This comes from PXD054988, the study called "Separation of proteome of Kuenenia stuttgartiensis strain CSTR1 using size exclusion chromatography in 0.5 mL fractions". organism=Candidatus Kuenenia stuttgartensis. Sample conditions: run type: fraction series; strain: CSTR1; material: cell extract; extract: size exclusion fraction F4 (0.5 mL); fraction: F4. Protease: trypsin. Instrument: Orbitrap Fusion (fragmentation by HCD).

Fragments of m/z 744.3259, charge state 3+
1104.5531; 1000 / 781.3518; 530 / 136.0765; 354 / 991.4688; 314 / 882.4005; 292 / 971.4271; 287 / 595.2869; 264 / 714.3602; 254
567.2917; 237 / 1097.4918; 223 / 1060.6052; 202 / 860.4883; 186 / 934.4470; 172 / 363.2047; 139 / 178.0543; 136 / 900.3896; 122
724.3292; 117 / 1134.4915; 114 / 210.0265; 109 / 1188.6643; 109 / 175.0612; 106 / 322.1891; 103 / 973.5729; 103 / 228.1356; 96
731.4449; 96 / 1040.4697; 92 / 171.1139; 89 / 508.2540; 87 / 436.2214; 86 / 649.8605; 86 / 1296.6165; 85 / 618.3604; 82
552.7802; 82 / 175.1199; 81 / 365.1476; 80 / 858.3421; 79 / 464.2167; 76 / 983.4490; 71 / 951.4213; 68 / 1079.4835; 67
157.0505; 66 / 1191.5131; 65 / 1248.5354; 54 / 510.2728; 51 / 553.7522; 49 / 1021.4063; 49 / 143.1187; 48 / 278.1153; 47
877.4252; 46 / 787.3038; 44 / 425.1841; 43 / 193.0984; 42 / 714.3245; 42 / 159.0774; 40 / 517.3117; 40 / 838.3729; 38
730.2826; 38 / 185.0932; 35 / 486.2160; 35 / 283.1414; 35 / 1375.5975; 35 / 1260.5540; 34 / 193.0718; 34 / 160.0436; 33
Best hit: [+57.0215]-IGAYHDGEAYGGTTGESGEFR
Reliability: tentative, 60%
Not ruled out: IGAYH[+57.0215]DGEAYGGTTGESGEFR, speculative, 20%
Precursor neutral mass: 2229.956 Da
Peak assignments (top candidate): 136.0765 -> imm(Y) | 143.1187 -> a1 | 159.0774 -> int. GT | 171.1139 -> b1 | 175.1199 -> y1 | 228.1356 -> b2 | 278.1153 -> int. YGG | 322.1891 -> y2 | 486.2160 -> b9^2 | 508.2540 -> y4 | 595.2869 -> y5 | 714.3245 -> b6 | 724.3292 -> y6 | 781.3518 -> y7 | 882.4005 -> y8 | 900.3896 -> b8 | 971.4271 -> b9 | 983.4490 -> y9 | 1040.4697 -> y10 | 1079.4835 -> y11-18 | 1097.4918 -> y11 | 1134.4915 -> b10 | 1191.5131 -> b11 | 1248.5354 -> b12 | 1260.5540 -> y12